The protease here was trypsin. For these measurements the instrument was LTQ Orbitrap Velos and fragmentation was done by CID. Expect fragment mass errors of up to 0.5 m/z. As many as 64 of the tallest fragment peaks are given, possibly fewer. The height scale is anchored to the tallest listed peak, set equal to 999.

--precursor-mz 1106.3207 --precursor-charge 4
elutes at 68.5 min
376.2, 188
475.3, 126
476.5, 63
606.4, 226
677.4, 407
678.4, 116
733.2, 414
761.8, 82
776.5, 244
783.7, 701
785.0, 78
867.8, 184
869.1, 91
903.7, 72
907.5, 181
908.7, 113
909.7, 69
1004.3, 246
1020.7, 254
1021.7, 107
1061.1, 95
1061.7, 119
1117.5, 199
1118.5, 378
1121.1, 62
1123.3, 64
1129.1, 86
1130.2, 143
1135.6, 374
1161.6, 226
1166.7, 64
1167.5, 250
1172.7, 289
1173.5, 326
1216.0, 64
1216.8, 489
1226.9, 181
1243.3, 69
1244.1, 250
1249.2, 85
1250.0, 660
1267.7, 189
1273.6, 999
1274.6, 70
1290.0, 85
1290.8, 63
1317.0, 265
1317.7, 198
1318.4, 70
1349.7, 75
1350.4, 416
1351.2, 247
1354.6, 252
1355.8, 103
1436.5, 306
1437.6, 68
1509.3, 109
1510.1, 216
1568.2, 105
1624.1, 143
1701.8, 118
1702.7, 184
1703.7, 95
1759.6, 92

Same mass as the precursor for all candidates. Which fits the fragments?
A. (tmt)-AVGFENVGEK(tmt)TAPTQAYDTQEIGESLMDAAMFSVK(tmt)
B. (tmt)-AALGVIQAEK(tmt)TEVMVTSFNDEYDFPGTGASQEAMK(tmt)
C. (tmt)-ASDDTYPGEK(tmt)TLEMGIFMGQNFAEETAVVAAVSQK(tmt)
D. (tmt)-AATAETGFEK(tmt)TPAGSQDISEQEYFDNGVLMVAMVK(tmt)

Answer: D ((tmt)-AATAETGFEK(tmt)TPAGSQDISEQEYFDNGVLMVAMVK(tmt)). Ion types: b and y; matched: 4 for A, 6 for B, 5 for C and 22 for D.

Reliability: near certain, 99%
Peak labels:
  376.2 y1
  475.3 y2
  606.4 y3
  677.4 y4
  678.4 y4 M+1
  733.2 b10(2+)
  776.5 y5
  783.7 b11(2+)
  867.8 b13(2+)
  907.5 y6
  908.7 y6 M+1
  1020.7 y7
  1021.7 y7 M+1
  1061.1 b17(2+)
  1117.5 b18(2+)
  1161.6 b19(2+)
  1290.0 b21(2+)
  1317.0 y21(2+)
  1317.7 y32(3+)
  1354.6 b22(2+)
  1509.3 b24(2+)
  1624.1 b26(2+)
  1701.8 b28(2+)